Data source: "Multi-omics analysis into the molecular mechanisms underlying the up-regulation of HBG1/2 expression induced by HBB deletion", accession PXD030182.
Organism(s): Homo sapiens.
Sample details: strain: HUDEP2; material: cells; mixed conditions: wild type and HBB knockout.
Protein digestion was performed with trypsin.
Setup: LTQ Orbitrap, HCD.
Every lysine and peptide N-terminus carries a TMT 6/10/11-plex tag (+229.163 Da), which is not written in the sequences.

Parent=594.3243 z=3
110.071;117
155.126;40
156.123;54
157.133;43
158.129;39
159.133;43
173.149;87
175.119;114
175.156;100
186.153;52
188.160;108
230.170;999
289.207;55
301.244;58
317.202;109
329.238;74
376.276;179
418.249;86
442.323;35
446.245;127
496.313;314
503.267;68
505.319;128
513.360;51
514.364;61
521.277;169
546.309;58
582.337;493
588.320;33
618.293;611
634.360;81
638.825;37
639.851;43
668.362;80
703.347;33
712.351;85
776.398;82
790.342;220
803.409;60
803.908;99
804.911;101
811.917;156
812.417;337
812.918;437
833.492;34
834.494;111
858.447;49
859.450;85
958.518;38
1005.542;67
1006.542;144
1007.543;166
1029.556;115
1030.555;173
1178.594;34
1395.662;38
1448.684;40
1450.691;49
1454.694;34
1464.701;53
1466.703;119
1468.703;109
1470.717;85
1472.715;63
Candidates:
#1 SEGDGDKEEK	99%
Calculated monoisotopic mass: 1779.9459 Da
Error: +2.9 ppm
Explained intensity: 46%
Backbone bonds with an ion: 8 of 9
Protein: Serrate RNA effector molecule homolog (SRRT, Q9BXP5)
Protein's organism: Homo sapiens
Explained peaks:
- 376.276: y(1)
- 505.319: y(2)
- 634.360: y(3)
- 496.313: y(4)++
- 582.337: y(6)++
- 639.851: y(7)++
- 668.362: y(8)++
- 317.202: b(1)
- 446.245: b(2)
- 503.267: b(3)
- 618.293: b(4)
- 790.342: b(6)
- 638.825: b(8)++
- 703.347: b(9)++
- 289.207: a(1)
- 418.249: a(2)
- 588.320: prec-H2O+++
- 230.170: cleaved tag